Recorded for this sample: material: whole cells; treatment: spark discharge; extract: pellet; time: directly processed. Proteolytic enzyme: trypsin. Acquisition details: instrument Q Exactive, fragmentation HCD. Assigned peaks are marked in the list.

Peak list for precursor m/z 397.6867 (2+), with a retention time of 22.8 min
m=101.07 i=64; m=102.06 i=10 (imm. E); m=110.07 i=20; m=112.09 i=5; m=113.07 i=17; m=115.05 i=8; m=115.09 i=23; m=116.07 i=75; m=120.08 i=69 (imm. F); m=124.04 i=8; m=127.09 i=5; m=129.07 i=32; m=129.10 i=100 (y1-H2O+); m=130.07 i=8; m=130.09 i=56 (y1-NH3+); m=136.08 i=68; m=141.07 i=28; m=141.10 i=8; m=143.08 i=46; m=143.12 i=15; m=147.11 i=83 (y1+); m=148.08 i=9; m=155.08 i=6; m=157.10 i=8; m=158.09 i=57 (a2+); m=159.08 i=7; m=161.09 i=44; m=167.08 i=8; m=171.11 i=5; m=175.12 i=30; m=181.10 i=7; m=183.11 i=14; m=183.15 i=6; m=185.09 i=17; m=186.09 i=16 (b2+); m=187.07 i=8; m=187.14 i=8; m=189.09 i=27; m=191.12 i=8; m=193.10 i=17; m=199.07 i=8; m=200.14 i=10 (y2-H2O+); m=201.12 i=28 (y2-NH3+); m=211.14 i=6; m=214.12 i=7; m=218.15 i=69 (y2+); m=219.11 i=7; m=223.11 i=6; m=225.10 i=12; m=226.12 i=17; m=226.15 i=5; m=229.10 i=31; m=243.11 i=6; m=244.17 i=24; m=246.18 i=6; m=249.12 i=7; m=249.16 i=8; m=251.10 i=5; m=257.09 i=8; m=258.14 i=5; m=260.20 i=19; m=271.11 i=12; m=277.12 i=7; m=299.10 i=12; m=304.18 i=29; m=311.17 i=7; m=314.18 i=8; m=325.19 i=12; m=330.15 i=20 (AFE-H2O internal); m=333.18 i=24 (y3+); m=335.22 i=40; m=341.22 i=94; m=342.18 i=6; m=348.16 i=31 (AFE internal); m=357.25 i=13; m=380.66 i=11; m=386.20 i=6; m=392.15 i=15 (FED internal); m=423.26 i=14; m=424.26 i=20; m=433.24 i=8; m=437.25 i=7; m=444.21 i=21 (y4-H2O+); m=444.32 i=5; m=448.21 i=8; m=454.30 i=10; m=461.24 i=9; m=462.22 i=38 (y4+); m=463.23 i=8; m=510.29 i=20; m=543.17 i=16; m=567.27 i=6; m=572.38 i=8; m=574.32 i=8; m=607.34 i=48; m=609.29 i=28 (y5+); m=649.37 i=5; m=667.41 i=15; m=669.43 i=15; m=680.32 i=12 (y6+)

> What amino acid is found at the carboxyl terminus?
K (lysine).

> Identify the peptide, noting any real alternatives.
NAFEDAK, 0.99
Probable second peptide in the scan: GAGGVIPPK, charge 2, m/z 398.24; its peaks: b2+ 129.07, b4+ 243.11, y2+ 244.17, y3+ 341.22, b5+ 342.18, y4+ 454.30, y7+ 667.41